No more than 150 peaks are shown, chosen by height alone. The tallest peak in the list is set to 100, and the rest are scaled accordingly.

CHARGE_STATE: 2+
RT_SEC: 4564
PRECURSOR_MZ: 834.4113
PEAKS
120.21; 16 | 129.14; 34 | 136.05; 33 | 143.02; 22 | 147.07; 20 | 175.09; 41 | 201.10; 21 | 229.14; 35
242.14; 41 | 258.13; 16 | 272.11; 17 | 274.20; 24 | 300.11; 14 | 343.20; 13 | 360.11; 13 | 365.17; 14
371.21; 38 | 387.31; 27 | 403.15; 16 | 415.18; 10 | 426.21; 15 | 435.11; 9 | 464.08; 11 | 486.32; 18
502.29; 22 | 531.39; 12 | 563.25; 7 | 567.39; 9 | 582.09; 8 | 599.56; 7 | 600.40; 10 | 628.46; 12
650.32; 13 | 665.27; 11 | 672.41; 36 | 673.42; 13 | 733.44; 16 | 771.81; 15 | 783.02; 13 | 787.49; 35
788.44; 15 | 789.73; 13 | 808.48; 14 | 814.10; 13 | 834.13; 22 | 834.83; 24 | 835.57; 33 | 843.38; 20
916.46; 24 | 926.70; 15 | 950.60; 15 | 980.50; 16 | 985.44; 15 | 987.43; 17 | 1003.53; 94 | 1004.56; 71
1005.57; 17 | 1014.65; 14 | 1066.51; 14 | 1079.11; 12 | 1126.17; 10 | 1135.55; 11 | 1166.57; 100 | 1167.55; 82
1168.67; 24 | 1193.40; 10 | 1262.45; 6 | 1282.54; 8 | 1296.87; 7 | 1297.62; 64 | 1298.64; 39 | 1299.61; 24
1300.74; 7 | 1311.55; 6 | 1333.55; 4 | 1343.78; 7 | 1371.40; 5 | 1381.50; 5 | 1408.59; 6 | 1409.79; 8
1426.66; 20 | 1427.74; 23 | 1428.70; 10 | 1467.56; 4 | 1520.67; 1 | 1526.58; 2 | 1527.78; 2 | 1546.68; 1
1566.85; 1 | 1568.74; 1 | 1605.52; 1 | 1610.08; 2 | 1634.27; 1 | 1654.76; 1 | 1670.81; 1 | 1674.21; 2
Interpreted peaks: 175.09: y1 +R, 274.20: y2 +V, 387.31: y3 +I, 486.32: y4 +V, 672.41: y5 +W, 787.49: y6 +D, 916.46: y7 +E, 1003.53: y8 +S, 1166.57: y9 +Y, 1297.62: y10 +M, 1426.66: y11 +E, 143.02: b2 +AA, 242.14: b3 +V, 371.21: b4 +E, 665.27: b6 +MY, 1408.59: y11-H2O, 343.20: a4, 502.29: b5 or y8++, 136.05: imm. Y, 673.42: y5 iso1, 788.44: y6 iso1, 1004.56: y8 iso1, 1167.55: y9 iso1, 1298.64: y10 iso1
Potential peptides: {"AAVEMYSEDWVIVR": "near certain"}
Molecular formula: C75H114N18O23S; Mass error: +3.3 ppm; Explained intensity: 51%; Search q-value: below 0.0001; Order not shown by the fragments: none

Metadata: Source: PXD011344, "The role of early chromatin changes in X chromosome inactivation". The sample was obtained from Mus musculus. Experimental condition: strain: TX1072 female embryonic stem cell line or derived clone; material: embryonic stem cell nuclear extract; extract: anti-FLAG immunoprecipitation, on-bead digest. Peptides were generated by digestion with trypsin. Run on Orbitrap Fusion, fragmented with HCD. Fragment masses are of low resolution, good to about 0.5 m/z.